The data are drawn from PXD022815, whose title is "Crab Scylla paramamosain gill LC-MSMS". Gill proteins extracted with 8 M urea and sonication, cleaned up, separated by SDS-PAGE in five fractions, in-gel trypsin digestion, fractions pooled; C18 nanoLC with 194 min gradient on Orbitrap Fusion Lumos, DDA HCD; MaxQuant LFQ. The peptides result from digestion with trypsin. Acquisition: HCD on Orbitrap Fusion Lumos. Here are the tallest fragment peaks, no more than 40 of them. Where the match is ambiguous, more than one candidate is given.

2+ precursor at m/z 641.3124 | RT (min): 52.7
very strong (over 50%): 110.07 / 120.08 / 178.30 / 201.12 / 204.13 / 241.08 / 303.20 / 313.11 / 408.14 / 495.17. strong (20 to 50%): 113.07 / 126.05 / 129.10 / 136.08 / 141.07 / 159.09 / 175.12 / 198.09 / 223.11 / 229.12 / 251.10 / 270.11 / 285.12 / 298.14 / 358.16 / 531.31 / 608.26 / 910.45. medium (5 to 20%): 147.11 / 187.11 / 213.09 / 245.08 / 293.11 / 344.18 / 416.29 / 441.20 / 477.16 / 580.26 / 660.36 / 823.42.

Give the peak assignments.
147.11 is y1 +K; 204.13 is y2 +G; 303.20 is y3 +V; 416.29 is y4 +L; 531.31 is y5 +D; 660.36 is y6 +E; 823.42 is y7 +Y; 910.45 is y8 +S; 129.10 is y1-H2O; 187.11 is y2-NH3; 241.08 is b2-H2O; 441.20 is b4-H2O; 344.18 is a3; 358.16 is internal EDL; 408.14 is internal YED; 495.17 is internal SYED; 136.08 is imm Y

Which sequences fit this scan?
[+42.0106]-TDISYEDLVGK (confidence 99%)

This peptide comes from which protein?
Rhodanese domain-containing protein (O3P69_019062, A0AAW0T782), residues 2 to 12.

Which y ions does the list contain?
y1, y2, y3, y4, y5, y6, y7 and y8.